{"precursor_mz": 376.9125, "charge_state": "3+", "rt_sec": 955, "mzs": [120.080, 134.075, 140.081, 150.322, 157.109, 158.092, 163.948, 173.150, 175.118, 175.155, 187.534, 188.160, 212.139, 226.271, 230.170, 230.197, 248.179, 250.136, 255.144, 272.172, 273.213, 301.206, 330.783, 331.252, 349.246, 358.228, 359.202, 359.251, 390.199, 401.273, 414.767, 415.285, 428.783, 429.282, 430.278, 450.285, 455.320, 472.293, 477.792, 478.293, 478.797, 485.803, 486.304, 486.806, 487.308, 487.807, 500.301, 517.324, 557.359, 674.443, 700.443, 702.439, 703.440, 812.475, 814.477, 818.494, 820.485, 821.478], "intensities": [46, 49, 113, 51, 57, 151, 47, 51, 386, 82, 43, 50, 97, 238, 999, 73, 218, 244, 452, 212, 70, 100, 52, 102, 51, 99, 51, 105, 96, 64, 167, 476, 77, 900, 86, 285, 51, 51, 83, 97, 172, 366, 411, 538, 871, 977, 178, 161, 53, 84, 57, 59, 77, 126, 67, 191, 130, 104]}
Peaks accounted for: y1-H2O 157.109; y1-NH3 158.092; y1 175.118; cleaved tag 230.170; y2-NH3 255.144; y2 272.172; a1 273.213; b1 301.206; b2 358.228; a3 401.273; y6++ 414.767; b5++ 429.282; b4 500.301; int GAAK(+229.16) 557.359
Interpretation: (+229.16)-AGAAK(+229.16)PR
Match probability: 95%
PTMs: a TMT 6/10/11-plex tag on the N-terminus and a TMT 6/10/11-plex tag on K5; Molecular formula: C44[13C]8H91N13[15N]2O12; Matched intensity: 34%; Source protein: Histone H1.3 (H1-3, P16402); Species: Homo sapiens; Neutral mass: 1127.716 Da; Stretches of unproven order: none

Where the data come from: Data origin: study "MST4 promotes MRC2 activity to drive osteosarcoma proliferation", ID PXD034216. Sample origin: Homo sapiens. Sample details: strain: SaOS-2; material: osteosarcoma cells; tmt mix: MST4 overexpression and empty vector control, three replicates each. Proteins were cut into peptides with trypsin. Run on Orbitrap Fusion, fragmented with HCD.